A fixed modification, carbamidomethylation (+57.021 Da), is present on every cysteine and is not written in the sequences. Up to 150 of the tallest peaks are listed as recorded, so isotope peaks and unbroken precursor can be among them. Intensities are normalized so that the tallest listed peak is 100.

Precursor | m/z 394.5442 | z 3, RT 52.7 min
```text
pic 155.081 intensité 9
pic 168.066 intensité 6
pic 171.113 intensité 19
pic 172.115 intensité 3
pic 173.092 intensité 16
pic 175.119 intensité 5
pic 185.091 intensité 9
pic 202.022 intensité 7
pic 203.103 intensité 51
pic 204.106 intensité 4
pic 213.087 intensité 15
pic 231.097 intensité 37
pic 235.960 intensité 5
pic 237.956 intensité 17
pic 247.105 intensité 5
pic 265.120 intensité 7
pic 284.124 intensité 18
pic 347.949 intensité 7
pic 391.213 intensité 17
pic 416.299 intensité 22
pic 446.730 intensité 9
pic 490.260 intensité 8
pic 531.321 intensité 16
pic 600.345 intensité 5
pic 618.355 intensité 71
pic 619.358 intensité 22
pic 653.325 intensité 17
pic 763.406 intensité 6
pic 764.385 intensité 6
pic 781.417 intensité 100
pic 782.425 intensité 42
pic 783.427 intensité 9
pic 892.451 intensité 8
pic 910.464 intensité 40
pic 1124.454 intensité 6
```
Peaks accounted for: {"155.08": "AT-18 internal", "171.11": "b2", "172.12": "b2 isotope", "173.09": "AT internal", "203.10": "TE-28 internal", "204.11": "TE-28 internal isotope", "213.09": "TE-18 internal", "231.10": "TE internal", "391.21": "y6^2+", "416.30": "y3", "446.73": "y7-18^2+", "531.32": "y4", "600.35": "y5-18", "618.36": "y5", "619.36": "y5 isotope", "763.41": "y6-18", "764.39": "y6-17", "781.42": "y6", "782.43": "y6 isotope", "783.43": "y6 2nd isotope", "892.45": "y7-18", "910.46": "y7"}
Possible identities:
  VATEYSDRLK - 0.99
Theoretical neutral mass: 1180.6088 Da; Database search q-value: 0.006; Residues the ladder does not order: V1-A2, R8-K10

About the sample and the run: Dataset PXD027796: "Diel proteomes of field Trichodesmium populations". Recorded for this sample: organism: Trichodesmium; material: colonies of mixed morphology; setting: open ocean surface, subtropical Atlantic; extract: SDS protein extract, tryptic digest. Proteolytic enzyme: trypsin. Mass spectrometer used: Q Exactive HF.